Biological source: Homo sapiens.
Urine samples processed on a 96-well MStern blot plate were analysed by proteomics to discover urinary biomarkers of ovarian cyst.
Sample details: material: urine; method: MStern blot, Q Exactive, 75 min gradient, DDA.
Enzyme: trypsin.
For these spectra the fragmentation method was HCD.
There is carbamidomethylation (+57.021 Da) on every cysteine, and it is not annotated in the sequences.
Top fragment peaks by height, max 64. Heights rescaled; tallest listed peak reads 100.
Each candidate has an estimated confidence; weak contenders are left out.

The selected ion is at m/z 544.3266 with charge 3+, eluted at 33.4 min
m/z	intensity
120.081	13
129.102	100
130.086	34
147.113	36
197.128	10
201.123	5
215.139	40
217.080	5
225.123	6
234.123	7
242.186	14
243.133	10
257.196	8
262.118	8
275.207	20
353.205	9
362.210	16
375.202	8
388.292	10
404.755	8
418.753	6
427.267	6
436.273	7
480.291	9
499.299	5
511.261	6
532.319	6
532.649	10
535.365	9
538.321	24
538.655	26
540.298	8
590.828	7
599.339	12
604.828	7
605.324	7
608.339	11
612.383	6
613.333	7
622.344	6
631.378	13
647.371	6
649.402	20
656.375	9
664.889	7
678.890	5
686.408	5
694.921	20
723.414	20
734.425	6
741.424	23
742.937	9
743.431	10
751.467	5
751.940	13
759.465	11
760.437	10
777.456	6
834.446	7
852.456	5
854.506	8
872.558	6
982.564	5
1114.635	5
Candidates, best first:
* ELVRKDLQNFLKK, probability 0.99
PTMs: none | Chemical formula: C74H127N21O20 | Monoisotopic mass: 1629.9566 Da | Precursor mass error: +0.8 ppm | Bond coverage: 9 of 12 | From protein: Protein S100-A9 (S100A9, P06702) | Protein positions: 39-51 | Measured neutral mass: 1629.958 Da
Explained peaks:
120.081	13	immonium F
129.102	100	y1-H2O
130.086	34	y1-NH3
147.113	36	y1
197.128	10	n/a
201.123	5	n/a
215.139	40	a2
217.080	5	n/a
225.123	6	b2-H2O
234.123	7	int NF-CO
242.186	14	int LK
243.133	10	b2
257.196	8	y2-H2O
262.118	8	int NF
275.207	20	y2
353.205	9	n/a
362.210	16	b6-H2O²⁺
375.202	8	int NFL
388.292	10	y3
404.755	8	n/a
418.753	6	b7-H2O²⁺
427.267	6	n/a
436.273	7	n/a
480.291	9	b4-H2O
499.299	5	int VRKD
511.261	6	n/a
532.319	6	n/a
532.649	10	n/a
535.365	9	y4
538.321	24	precursor-H2O³⁺
538.655	26	precursor-NH3³⁺
540.298	8	b9-NH3²⁺
590.828	7	n/a
599.339	12	n/a
604.828	7	n/a
605.324	7	n/a
608.339	11	n/a
612.383	6	n/a
613.333	7	b10-H2O²⁺
622.344	6	b10²⁺
631.378	13	n/a
647.371	6	n/a
649.402	20	y5
656.375	9	n/a
664.889	7	n/a
678.890	5	b11²⁺
686.408	5	y11-NH3²⁺
694.921	20	y11²⁺
723.414	20	b6-H2O
734.425	6	b12-NH3²⁺
741.424	23	b6
742.937	9	b12²⁺
743.431	10	n/a
751.467	5	y12²⁺
751.940	13	n/a
759.465	11	n/a
760.437	10	y6-NH3
777.456	6	y6
834.446	7	n/a
852.456	5	n/a
854.506	8	b7
872.558	6	n/a
982.564	5	b8
1114.635	5	n/a